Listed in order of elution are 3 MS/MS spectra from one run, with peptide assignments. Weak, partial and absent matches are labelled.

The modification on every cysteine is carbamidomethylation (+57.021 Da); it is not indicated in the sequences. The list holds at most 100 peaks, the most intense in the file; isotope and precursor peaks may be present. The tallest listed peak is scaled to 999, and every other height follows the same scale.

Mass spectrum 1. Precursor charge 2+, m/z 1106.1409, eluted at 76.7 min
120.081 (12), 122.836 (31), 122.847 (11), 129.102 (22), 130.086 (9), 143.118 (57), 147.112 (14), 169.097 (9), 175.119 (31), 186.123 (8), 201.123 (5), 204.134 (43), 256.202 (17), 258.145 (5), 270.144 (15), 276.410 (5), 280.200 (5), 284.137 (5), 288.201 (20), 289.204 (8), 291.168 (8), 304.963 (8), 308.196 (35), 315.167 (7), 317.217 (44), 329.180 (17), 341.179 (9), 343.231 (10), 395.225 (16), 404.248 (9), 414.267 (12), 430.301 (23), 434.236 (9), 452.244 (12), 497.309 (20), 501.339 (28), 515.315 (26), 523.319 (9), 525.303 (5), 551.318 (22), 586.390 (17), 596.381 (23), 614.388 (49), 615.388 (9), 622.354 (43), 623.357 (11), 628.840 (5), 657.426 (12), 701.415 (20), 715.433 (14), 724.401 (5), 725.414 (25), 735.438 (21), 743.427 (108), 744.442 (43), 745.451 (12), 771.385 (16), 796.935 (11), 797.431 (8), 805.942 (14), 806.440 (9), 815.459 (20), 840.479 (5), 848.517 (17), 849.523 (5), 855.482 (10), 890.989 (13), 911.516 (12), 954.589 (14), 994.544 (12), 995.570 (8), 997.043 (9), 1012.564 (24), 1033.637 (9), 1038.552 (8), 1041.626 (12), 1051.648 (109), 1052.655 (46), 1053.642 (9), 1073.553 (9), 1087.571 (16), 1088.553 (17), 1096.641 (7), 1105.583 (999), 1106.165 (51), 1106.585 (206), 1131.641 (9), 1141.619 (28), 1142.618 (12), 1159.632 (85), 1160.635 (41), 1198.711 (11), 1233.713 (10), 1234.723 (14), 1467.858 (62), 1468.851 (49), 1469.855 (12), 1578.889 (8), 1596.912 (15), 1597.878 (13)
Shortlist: no peptide assigned

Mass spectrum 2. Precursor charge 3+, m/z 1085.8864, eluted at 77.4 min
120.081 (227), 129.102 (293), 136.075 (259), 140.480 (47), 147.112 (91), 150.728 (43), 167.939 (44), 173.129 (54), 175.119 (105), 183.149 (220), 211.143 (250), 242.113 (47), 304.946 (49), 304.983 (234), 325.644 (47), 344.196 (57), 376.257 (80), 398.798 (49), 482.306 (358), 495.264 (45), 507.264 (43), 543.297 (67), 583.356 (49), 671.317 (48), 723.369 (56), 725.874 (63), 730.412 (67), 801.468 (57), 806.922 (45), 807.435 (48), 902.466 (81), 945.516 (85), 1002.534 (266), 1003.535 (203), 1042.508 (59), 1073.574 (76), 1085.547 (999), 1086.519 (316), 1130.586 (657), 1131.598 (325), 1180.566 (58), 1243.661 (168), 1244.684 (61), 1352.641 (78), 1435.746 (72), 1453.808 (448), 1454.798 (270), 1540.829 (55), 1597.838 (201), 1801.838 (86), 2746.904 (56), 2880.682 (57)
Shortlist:
#1 GPSPRPPAAAYDTAGTFGSPLLGAGGSAFTPPLR via the M+1 peak: firm
Formula: C147H224N40O44; Monoisotopic mass: 3253.6520 Da; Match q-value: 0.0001; Species: Mus musculus
Matched peaks: 120.08 [F immonium], 136.08 [Y immonium], 175.12 [y1], 183.15 [internal PL-28], 211.14 [internal PL], 242.11 [b3], 482.31 [y4], 495.26 [b5], 583.36 [y5], 730.41 [y6], 801.47 [y7], 902.47 [b10], 945.52 [y9], 1002.53 [y10], 1003.54 [y10 13C], 1073.57 [y11], 1085.55 [prec(3+)], 1130.59 [y12], 1131.60 [y12 13C], 1180.57 [b12], 1243.66 [y13], 1352.64 [b14], 1453.81 [y15], 1540.83 [y16], 1597.84 [y17], 1801.84 [b19]

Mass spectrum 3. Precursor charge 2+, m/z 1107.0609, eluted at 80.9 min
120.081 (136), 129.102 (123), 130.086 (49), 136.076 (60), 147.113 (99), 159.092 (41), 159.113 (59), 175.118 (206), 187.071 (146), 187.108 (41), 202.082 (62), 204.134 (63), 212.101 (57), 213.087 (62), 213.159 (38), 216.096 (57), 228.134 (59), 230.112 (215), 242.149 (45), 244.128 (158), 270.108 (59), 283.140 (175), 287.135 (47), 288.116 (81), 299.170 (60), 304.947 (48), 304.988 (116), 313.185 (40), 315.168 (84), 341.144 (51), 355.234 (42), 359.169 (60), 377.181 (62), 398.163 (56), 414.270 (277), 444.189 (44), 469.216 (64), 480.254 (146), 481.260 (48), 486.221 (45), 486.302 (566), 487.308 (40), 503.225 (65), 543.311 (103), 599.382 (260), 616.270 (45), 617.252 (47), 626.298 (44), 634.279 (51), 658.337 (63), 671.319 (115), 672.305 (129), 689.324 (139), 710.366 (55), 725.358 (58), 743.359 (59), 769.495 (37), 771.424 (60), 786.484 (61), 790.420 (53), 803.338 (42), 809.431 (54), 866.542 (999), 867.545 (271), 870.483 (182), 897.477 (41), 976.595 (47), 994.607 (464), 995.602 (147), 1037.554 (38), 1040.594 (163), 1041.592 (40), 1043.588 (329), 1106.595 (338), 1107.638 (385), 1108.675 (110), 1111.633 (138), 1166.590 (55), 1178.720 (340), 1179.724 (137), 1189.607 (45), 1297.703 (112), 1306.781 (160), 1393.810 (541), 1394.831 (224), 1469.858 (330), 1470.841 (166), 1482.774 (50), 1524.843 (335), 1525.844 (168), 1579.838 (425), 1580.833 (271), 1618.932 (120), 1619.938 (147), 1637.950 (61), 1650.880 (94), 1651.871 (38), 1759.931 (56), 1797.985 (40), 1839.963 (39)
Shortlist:
#1 GETQFAPGQWAGIVLDEPIGK: firm
Formula: C101H153N25O31; Monoisotopic mass: 2212.1164 Da; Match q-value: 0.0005; Species: Mus musculus
Matched peaks: 120.08 [F immonium], 129.10 [y1-18], 130.09 [y1-17], 147.11 [y1], 159.09 [W immonium], 187.07 [b2], 187.11 [y2-17], 204.13 [y2], 242.15 [internal AGI], 270.11 [b3-18], 283.14 [internal PGQ], 288.12 [b3], 359.17 [internal TQF-18], 377.18 [internal TQF], 398.16 [b4-18], 414.27 [y4], 469.22 [internal PGQW], 543.31 [y5], 616.27 [b6-18], 617.25 [b6-17], 634.28 [b6], 658.34 [y6], 771.42 [y7], 790.42 [y15(2+)], 870.48 [y8], 1040.59 [y10], 1041.59 [y10 13C], 1111.63 [y11], 1297.70 [y12], 1482.77 [y14], 1579.84 [y15], 1580.83 [y15 13C], 1650.88 [y16], 1651.87 [y16 13C]

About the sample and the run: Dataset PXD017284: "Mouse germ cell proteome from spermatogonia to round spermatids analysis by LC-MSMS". The sample originates from Mus musculus. Proteomic profiling of mouse male germ cells isolated at nine sub-stages of spermatogenesis, from spermatogonia through meiosis to round spermatids. Each sample's peptides were split into five high-pH fractions and each fraction was analysed three times. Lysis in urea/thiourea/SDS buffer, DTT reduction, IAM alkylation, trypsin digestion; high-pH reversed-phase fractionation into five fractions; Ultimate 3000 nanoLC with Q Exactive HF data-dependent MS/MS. Conditions of this sample: material: male germ cells; fraction: fraction 5. The protease used was trypsin. Peptides were fragmented with HCD and the spectra were recorded on Q Exactive HF.